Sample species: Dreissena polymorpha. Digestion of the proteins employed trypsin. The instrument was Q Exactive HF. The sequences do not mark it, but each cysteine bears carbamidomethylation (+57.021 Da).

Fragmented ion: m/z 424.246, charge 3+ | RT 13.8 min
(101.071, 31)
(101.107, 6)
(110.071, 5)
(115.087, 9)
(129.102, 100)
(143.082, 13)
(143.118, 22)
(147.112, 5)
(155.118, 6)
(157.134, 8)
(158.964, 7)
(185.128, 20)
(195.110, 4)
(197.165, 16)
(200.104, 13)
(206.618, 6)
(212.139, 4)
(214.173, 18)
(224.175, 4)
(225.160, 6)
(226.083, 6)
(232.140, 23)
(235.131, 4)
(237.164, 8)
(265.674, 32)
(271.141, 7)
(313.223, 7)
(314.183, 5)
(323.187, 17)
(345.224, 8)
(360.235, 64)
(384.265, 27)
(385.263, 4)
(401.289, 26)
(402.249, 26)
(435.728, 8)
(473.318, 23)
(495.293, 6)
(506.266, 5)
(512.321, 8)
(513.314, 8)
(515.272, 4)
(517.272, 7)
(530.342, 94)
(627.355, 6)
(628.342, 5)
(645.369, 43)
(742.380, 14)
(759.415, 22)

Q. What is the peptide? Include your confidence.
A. KLAAQNN(deam)GIGRK
Match confidence: 0.99

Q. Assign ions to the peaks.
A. 101.071 (immonium Q), 101.107 (a1), 115.087 (internal-AA-CO), 129.102 (y1-H2O), 143.082 (internal-AA), 147.112 (y1), 157.134 (internal-LA-CO), 185.128 (internal-LA), 200.104 (internal-AQ), 224.175 (b2-H2O), 225.160 (b2-NH3), 237.164 (y4^2+), 265.674 (y5^2+), 271.141 (internal-AAQ), 313.223 (b3), 323.187 (y6^2+), 360.235 (y3), 384.265 (b4), 435.728 (y8-NH3^2+), 473.318 (y4), 495.293 (b5-NH3), 512.321 (b5), 513.314 (y5-NH3), 515.272 (y10^2+), 530.342 (y5), 628.342 (y6-NH3), 645.369 (y6), 742.380 (y7-NH3), 759.415 (y7)

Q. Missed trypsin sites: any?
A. 2 skipped, after K1 and R11.

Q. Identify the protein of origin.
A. Uncharacterized protein (DPMN_121443, A0A9D4GMG0), residues 425 to 436; number of other genes with the same peptide: 1.

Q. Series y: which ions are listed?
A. y1, y3, y4, y5, y6, y7 and y10.

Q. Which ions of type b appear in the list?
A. b3, b4 and b5.